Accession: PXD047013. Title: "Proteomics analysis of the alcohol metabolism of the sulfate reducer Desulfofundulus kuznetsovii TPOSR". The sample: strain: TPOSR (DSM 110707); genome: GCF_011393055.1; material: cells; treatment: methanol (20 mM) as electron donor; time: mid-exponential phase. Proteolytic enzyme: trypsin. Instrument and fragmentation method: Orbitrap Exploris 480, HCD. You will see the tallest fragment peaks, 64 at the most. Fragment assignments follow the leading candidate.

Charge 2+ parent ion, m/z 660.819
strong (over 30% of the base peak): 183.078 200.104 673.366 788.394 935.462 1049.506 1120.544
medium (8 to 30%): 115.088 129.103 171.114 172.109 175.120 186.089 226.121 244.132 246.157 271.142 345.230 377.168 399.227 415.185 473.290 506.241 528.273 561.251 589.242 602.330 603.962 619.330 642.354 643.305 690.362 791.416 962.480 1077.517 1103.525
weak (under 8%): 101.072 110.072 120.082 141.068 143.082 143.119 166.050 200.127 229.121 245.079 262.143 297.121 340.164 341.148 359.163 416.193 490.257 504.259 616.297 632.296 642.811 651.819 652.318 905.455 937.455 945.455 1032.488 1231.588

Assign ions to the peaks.
| m/z | ion |
|---|---|
| 175.120 | y(1) +R |
| 246.157 | y(2) +A |
| 506.241 | y(4) +EM |
| 619.330 | y(5) +I |
| 690.362 | y(6) +A |
| 791.416 | y(7) +T |
| 905.455 | y(8) +N |
| 962.480 | y(9) +G |
| 1077.517 | y(10) +D |
| 143.082 | b(2) +AA |
| 244.132 | b(3) +T |
| 359.163 | b(4) +D |
| 945.455 | y(9)-NH3 |
| 1231.588 | y(12)-H2O |
| 616.297 | y(12)-H2O++ |
| 226.121 | b(3)-H2O |
| 341.148 | b(4)-H2O |
| 115.088 | a(2) |
| 651.819 | precursor-H2O++ |
| 652.318 | precursor-H2O++ isotope |

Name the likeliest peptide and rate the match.
- AATDGNTAIEMAR (confidence 0.99)

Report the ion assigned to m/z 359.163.
Ion: b(4). m/z: 359.163. Corresponds to the first 4 residues (AATD), charge 1+.